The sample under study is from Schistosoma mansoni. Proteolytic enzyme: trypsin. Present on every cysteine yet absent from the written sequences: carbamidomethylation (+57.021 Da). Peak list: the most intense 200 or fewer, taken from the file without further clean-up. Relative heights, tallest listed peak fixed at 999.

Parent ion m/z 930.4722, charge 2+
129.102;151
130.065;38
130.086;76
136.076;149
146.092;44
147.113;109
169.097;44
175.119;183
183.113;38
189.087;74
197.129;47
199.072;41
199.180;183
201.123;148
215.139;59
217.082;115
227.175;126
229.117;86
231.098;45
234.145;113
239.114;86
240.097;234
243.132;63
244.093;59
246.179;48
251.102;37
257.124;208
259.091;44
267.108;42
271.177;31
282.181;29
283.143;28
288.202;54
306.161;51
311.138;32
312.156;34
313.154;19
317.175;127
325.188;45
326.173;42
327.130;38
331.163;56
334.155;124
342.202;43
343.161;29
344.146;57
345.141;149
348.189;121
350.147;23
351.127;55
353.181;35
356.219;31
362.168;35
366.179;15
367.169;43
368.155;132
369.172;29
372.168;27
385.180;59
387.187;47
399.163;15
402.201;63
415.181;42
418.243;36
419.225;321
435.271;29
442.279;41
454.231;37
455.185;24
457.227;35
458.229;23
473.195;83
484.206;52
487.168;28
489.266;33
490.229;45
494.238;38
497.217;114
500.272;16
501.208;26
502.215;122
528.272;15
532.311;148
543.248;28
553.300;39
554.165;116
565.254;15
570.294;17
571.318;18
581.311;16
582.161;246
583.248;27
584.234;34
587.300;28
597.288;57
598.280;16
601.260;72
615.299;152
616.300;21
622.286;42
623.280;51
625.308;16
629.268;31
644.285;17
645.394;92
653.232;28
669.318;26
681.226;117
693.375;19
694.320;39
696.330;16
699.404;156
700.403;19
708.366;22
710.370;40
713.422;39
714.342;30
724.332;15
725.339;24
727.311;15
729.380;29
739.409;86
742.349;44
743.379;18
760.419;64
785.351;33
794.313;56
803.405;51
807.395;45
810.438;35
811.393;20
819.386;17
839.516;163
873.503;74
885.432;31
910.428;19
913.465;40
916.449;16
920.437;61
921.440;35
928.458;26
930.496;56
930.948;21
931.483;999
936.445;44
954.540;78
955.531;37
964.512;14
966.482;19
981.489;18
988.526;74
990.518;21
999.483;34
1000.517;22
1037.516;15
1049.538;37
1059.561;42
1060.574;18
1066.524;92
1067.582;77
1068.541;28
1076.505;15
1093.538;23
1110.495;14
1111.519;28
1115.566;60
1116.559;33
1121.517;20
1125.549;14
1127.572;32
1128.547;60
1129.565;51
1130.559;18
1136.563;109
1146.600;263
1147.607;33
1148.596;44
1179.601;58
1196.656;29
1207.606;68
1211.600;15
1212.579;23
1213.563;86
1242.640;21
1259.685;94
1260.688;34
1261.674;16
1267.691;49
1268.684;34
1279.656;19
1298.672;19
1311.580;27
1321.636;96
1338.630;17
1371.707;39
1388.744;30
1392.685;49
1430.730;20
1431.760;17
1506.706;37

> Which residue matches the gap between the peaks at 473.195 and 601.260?
The distance between the peaks is 128.065, which fits the residue mass of glutamine (Q), 128.059.

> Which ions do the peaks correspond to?
147.11 = y1 +K; 234.15 = y2 +S; 348.19 = y3 +N; 419.23 = y4 +A; 532.31 = y5 +I; 645.39 = y6 +L; 760.42 = y7 +D; 873.50 = y8 +L; 988.53 = y9 +D; 1059.56 = y10 +A; 1146.60 = y11 +S; 1259.69 = y12 +I; 217.08 = b2 +SE; 345.14 = b3 +Q; 473.20 = b4 +Q; 601.26 = b5 +Q; 714.34 = b6 +I; 129.10 = y1-18; 130.09 = y1-17; 331.16 = y3-17; 402.20 = y4-17; 1129.57 = y11-17; 199.07 = b2-18; 327.13 = b3-18; 455.19 = b4-18; 583.25 = b5-18; 584.23 = b5-17; 696.33 = b6-18; 189.09 = a2; 342.20 = int(LDL); 344.15 = int(DLD); 385.18 = int(QQQ); 387.19 = int(ISAD); 415.18 = int(ADLD); 457.23 = int(DLDL); 458.23 = int(DLDL) isotope; 1060.57 = y10 isotope; 1130.56 = y11-17 isotope; 1147.61 = y11 isotope; 1260.69 = y12 isotope

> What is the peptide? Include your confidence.
SEQQQISADLDLIANSK
Match confidence: confident, 99%

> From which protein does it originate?
Kinesin light chain (A0A5K4E7T8), residues 35 to 51; it is shared, with other genes numbering 1.